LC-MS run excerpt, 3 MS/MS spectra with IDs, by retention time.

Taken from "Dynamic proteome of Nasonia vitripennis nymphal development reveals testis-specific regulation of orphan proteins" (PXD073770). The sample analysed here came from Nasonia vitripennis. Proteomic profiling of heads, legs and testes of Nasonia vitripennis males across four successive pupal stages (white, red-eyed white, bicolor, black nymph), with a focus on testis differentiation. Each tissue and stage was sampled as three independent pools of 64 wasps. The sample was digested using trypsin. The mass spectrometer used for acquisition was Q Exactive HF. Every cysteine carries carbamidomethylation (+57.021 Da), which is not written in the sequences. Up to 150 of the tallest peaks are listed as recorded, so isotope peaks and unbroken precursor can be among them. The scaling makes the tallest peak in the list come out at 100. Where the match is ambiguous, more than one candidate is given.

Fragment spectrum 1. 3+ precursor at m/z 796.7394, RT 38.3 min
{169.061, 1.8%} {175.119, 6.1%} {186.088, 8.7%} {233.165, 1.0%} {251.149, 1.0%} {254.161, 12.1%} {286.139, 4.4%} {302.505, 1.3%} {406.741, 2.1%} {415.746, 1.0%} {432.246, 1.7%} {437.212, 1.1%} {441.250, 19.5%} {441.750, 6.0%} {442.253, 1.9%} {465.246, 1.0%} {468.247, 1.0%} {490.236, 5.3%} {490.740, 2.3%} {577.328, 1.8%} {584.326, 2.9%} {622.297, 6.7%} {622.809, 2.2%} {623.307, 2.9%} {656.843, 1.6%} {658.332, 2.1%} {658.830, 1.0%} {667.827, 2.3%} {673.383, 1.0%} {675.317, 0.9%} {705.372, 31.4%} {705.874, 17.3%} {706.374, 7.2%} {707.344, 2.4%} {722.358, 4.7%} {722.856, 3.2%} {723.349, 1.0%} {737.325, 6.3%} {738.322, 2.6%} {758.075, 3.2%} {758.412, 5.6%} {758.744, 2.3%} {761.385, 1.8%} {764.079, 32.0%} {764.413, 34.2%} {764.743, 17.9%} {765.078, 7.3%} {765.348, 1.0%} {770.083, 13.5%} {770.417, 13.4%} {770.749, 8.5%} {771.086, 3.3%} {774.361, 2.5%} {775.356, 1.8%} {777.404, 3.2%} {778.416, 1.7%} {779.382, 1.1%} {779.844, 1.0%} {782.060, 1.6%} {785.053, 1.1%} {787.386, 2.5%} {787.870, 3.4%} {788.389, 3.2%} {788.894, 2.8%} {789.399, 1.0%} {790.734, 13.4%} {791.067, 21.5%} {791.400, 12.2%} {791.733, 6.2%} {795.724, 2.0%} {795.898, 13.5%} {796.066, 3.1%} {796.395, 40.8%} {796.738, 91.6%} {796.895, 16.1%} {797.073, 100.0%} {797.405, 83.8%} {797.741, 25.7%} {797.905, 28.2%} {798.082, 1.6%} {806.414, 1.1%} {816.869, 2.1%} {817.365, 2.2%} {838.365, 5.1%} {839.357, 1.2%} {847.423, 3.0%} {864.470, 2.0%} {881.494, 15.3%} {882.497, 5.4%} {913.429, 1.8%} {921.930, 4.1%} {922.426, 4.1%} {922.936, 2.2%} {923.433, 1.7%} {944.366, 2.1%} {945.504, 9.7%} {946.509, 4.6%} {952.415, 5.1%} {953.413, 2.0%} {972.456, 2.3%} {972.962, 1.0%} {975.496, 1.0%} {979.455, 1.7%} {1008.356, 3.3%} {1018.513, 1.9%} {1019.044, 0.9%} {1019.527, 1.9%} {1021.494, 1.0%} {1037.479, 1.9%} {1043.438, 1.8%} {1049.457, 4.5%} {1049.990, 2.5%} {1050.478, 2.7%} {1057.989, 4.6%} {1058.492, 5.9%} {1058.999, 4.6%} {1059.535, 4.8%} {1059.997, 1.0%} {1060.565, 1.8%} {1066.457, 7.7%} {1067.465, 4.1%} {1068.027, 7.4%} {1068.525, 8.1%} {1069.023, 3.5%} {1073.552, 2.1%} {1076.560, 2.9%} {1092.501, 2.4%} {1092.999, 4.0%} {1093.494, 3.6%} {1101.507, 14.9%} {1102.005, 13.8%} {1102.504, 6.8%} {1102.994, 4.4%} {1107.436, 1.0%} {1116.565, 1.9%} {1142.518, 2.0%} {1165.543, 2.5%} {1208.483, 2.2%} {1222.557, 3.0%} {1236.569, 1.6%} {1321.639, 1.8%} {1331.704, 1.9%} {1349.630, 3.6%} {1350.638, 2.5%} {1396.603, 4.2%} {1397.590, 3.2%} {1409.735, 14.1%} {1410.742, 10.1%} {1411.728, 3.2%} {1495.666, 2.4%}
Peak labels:
| m/z | ion |
|---|---|
| 175.12 | y1 |
| 577.33 | y5 |
| 777.40 | y7 |
| 945.50 | y9 |
| 1073.55 | y10 |
| 656.84 | y13++ |
| 1409.74 | y14 |
| 705.37 | y14++ |
| 1068.03 | y20++ |
| 1116.57 | y21++ |
| 254.16 | b2 |
| 406.74 | b7++ |
| 979.46 | b8 |
| 490.24 | b8++ |
| 622.81 | b11++ |
| 658.33 | b12++ |
| 722.36 | b13++ |
| 806.41 | b15++ |
| 1019.04 | y20-H3PO4++ |
| 1059.54 | y20-NH3++ |
| 881.49 | b8-H3PO4 |
| 441.25 | b8-H3PO4++ |
| 673.38 | b13-H3PO4++ |
| 764.08 | parent-H3PO4+++ |
| 790.73 | parent-H2O+++ |
| 791.07 | parent-NH3+++ |
| 796.74 | parent+++ |
| 465.25 | internal PPAAQ |
| 441.75 | b8-H3PO4++ isotope |
| 442.25 | b8-H3PO4++ 2nd isotope |
| 490.74 | b8++ isotope |
| 623.31 | b11++ isotope |
| 658.83 | b12++ isotope |
| 705.87 | y14++ isotope |
| 706.37 | y14++ 2nd isotope |
| 722.86 | b13++ isotope |
| 764.41 | parent-H3PO4+++ isotope |
| 764.74 | parent-H3PO4+++ 2nd isotope |
| 765.08 | parent-H3PO4+++ 3rd isotope |
| 791.40 | parent-NH3+++ isotope |
| 791.73 | parent-NH3+++ 2nd isotope |
| 797.07 | parent+++ isotope |
| 797.41 | parent+++ 2nd isotope |
| 797.74 | parent+++ 3rd isotope |
| 882.50 | b8-H3PO4 isotope |
| 946.51 | y9 isotope |
| 1068.53 | y20++ isotope |
| 1069.02 | y20++ 2nd isotope |
| 1410.74 | y14 isotope |
Proposed sequence: RPSLTTRS[+79.9663]PPAAQPAAEITTSR
Match confidence: near certain, 98%
Calculated monoisotopic mass: 2387.1958 Da
Bond coverage: 11 of 21
Protein: Protein stoned-B (A0A7M7TDC4)
Protein's organism: Nasonia vitripennis
Precursor neutral mass: 2387.196 Da

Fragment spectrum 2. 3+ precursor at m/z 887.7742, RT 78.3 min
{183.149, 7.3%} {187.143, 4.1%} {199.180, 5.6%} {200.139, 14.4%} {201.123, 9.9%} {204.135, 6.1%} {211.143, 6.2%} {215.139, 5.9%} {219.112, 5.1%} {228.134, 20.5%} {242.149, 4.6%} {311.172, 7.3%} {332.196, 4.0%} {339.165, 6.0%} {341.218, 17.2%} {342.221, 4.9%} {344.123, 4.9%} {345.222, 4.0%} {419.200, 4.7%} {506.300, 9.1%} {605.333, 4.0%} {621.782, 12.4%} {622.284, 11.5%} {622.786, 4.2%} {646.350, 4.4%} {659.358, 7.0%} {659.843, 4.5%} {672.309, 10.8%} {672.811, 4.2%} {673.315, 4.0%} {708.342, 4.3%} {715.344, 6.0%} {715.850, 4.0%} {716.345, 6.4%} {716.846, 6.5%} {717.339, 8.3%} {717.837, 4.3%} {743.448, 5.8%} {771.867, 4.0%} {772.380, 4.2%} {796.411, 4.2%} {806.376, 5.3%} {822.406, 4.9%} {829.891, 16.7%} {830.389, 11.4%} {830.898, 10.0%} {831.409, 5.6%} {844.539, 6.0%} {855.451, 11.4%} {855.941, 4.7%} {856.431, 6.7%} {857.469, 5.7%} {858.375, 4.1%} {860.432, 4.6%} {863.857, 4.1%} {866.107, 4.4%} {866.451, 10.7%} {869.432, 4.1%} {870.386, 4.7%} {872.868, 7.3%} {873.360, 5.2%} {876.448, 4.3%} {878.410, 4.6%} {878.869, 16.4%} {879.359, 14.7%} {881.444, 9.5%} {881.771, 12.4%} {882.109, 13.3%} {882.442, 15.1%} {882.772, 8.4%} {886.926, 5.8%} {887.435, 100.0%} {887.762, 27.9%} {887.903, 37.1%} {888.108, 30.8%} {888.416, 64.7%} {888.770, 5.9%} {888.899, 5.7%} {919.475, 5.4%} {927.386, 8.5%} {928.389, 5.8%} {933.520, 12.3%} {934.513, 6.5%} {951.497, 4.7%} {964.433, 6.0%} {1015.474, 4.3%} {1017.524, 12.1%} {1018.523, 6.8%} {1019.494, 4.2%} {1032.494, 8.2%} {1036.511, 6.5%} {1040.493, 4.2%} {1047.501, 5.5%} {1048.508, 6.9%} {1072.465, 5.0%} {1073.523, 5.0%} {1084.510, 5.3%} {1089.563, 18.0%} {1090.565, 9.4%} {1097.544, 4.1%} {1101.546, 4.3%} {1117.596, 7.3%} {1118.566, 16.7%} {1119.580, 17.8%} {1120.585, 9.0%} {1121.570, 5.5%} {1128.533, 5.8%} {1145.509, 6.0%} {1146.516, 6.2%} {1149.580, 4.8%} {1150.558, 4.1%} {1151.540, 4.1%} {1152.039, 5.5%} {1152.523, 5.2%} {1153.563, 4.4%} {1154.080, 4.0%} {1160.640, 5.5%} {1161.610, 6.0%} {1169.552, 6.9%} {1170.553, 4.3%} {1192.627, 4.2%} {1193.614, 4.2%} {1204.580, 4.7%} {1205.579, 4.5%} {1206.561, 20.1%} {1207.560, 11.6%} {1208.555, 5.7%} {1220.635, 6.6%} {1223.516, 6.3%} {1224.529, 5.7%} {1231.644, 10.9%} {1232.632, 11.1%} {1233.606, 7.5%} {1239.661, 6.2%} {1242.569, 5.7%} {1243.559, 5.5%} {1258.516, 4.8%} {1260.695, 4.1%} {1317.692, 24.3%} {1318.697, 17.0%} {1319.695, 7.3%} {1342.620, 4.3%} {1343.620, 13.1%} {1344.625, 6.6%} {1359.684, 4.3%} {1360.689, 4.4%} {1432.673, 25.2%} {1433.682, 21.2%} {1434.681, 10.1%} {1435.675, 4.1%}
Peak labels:
| m/z | ion |
|---|---|
| 605.33 | y5 |
| 933.52 | y9 |
| 1119.58 | y10 |
| 1220.64 | y11 |
| 1317.69 | y12 |
| 659.36 | y12++ |
| 1036.51 | y18++ |
| 1121.57 | y20++ |
| 419.20 | b3 |
| 964.43 | b8 |
| 1206.56 | b10 |
| 1343.62 | b11 |
| 672.31 | b11++ |
| 1019.49 | b18-H2O++ |
| 881.44 | parent-H2O+++ |
| 672.81 | b11++ isotope |
| 673.32 | b11++ 2nd isotope |
| 1120.59 | y10 isotope |
| 1207.56 | b10 isotope |
| 1208.56 | b10 2nd isotope |
| 1318.70 | y12 isotope |
| 1319.70 | y12 2nd isotope |
| 1344.63 | b11 isotope |
Proposed sequence: RFDGLCTNLEHPTWGASLSPFVR at M+1
Match confidence: very likely, 90%
Calculated monoisotopic mass: 2659.2965 Da
Bond coverage: 9 of 22
Precursor neutral mass: 2660.301 Da (M+1 peak)

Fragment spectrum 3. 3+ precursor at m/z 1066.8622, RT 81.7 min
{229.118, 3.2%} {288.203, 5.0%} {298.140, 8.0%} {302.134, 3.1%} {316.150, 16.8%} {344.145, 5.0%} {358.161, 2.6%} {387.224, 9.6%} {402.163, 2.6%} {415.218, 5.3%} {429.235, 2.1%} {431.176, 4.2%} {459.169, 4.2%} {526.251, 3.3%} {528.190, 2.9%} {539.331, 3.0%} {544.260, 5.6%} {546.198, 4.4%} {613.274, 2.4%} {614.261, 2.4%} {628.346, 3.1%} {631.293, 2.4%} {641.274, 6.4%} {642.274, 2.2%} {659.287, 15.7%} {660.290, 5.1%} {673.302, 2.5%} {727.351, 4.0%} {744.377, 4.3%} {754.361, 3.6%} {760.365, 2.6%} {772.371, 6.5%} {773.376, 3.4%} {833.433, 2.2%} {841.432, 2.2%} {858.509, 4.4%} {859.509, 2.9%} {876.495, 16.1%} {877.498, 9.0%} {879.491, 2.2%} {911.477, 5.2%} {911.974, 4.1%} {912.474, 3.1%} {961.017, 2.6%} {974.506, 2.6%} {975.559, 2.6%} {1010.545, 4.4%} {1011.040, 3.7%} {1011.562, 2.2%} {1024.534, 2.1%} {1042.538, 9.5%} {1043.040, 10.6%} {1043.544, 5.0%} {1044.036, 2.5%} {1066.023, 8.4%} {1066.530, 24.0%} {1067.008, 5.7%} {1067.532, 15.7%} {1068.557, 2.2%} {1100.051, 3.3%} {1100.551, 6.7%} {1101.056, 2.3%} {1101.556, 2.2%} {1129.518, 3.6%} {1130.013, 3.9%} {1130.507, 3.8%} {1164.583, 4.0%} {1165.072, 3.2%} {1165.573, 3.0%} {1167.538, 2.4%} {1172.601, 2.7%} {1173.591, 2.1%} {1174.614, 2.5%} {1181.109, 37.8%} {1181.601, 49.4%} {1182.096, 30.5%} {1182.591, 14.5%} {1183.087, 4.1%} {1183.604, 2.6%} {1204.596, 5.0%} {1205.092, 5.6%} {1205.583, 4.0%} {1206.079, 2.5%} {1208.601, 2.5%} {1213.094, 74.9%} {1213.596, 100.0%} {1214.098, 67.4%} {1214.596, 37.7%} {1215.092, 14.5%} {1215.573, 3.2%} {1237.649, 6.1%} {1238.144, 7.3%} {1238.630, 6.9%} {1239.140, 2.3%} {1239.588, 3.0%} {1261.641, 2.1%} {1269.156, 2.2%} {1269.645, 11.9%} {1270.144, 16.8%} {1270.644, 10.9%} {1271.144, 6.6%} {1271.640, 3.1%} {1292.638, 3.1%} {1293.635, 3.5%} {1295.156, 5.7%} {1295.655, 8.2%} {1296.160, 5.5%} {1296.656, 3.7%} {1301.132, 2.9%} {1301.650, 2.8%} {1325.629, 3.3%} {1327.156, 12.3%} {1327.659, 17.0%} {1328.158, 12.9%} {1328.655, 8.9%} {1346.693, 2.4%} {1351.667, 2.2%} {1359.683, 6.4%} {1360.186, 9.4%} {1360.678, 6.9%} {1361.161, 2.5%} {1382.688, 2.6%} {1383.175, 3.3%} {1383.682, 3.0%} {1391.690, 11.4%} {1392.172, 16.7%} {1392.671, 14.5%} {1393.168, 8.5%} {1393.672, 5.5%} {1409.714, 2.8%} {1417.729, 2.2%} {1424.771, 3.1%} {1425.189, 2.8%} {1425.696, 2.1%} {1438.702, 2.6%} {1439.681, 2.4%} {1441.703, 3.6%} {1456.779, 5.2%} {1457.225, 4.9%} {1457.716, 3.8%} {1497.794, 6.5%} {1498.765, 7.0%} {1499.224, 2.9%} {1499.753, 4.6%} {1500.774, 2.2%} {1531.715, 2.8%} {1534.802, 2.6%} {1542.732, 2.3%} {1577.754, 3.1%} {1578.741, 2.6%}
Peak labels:
| m/z | ion |
|---|---|
| 876.50 | y7 |
| 975.56 | y8 |
| 833.43 | y14++ |
| 911.48 | y15++ |
| 961.02 | y16++ |
| 1042.54 | y17++ |
| 1100.05 | y18++ |
| 1164.58 | y19++ |
| 1213.09 | y20++ |
| 1269.65 | y21++ |
| 1327.16 | y22++ |
| 1391.69 | y23++ |
| 316.15 | b3 |
| 415.22 | b4 |
| 544.26 | b5 |
| 659.29 | b6 |
| 772.37 | b7 |
| 1531.72 | b13 |
| 1010.55 | y17-CH4SO++ |
| 1181.11 | y20-CH4SO++ |
| 1204.60 | y20-NH3++ |
| 1237.65 | y21-CH4SO++ |
| 1295.16 | y22-CH4SO++ |
| 1359.68 | y23-CH4SO++ |
| 1382.69 | y23-H2O++ |
| 298.14 | b3-H2O |
| 526.25 | b5-H2O |
| 641.27 | b6-H2O |
| 754.36 | b7-H2O |
| 387.22 | a4 |
| 631.29 | a6 |
| 744.38 | a7 |
| 229.12 | internal VE |
| 302.13 | internal SDV |
| 344.15 | internal DVE |
| 358.16 | internal EDL |
| 431.18 | internal SDVE |
| 459.17 | internal DVED |
| 760.37 | internal PEDYVR |
| 642.27 | b6-H2O isotope |
| 660.29 | b6 isotope |
| 773.38 | b7 isotope |
| 877.50 | y7 isotope |
| 911.97 | y15++ isotope |
| 912.47 | y15++ 2nd isotope |
| 1011.04 | y17-CH4SO++ isotope |
| 1043.04 | y17++ isotope |
| 1043.54 | y17++ 2nd isotope |
| 1100.55 | y18++ isotope |
| 1101.06 | y18++ 2nd isotope |
| 1101.56 | y18++ 3rd isotope |
| 1181.60 | y20-CH4SO++ isotope |
| 1182.10 | y20-CH4SO++ 2nd isotope |
| 1182.59 | y20-CH4SO++ 3rd isotope |
| 1205.09 | y20-NH3++ isotope |
| 1205.58 | y20-NH3++ 2nd isotope |
| 1206.08 | y20-NH3++ 3rd isotope |
| 1213.60 | y20++ isotope |
| 1214.10 | y20++ 2nd isotope |
| 1214.60 | y20++ 3rd isotope |
| 1238.14 | y21-CH4SO++ isotope |
| 1270.14 | y21++ isotope |
| 1270.64 | y21++ 2nd isotope |
| 1271.14 | y21++ 3rd isotope |
| 1295.66 | y22-CH4SO++ isotope |
| 1296.16 | y22-CH4SO++ 2nd isotope |
| 1296.66 | y22-CH4SO++ 3rd isotope |
| 1327.66 | y22++ isotope |
| 1328.16 | y22++ 2nd isotope |
| 1328.66 | y22++ 3rd isotope |
| 1360.19 | y23-CH4SO++ isotope |
| 1360.68 | y23-CH4SO++ 2nd isotope |
Proposed sequence: LSDVEDLPEDYVRPQGFNM[+15.9949]VPSILQYR at M+2
Match confidence: near certain, 98%
Calculated monoisotopic mass: 3195.5547 Da
Bond coverage: 13 of 26
Precursor neutral mass: 3197.565 Da (M+2 peak)